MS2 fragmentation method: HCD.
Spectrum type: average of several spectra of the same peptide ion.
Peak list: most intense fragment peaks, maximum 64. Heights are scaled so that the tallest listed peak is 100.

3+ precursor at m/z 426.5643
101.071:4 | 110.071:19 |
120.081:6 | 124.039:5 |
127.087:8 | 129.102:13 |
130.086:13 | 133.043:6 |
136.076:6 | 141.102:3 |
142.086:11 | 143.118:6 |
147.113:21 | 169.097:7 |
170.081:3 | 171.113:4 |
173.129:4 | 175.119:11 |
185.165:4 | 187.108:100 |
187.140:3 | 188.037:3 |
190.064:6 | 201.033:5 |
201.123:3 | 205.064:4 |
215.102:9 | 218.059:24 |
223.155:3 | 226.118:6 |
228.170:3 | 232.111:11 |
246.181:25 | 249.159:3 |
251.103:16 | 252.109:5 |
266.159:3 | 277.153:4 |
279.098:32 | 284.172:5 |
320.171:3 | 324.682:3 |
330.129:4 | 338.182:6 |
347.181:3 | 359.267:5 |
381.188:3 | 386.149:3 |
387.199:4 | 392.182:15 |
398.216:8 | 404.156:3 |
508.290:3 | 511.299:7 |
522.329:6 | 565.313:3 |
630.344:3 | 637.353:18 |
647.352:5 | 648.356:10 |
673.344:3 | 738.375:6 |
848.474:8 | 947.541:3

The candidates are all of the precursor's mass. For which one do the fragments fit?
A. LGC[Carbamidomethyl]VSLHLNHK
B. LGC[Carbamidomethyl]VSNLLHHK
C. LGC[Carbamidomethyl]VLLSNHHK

Answer: A (LGC[Carbamidomethyl]VSLHLNHK). b and y ions matched to peaks: 9 for A, 5 for B and 5 for C.

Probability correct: 90%
Runners-up: LGC[Carbamidomethyl]VSIHLNHK, probability 10%
Fragment assignments (top candidate): y1 147.113; imm(H) 110.071; y1-NH3 130.086; y1-H2O 129.102; y5 648.356; y7 848.474; y3 398.216; y4 511.299; SLH internal 338.182; a2 143.118; imm(C(cam)) 133.043; y2 284.172; b2 171.113; y5++ 324.682; y2-H2O 266.159; y8 947.541; GC[Carbamidomethyl]VS internal 404.156; y3-NH3 381.188; SLH-H2O internal 320.171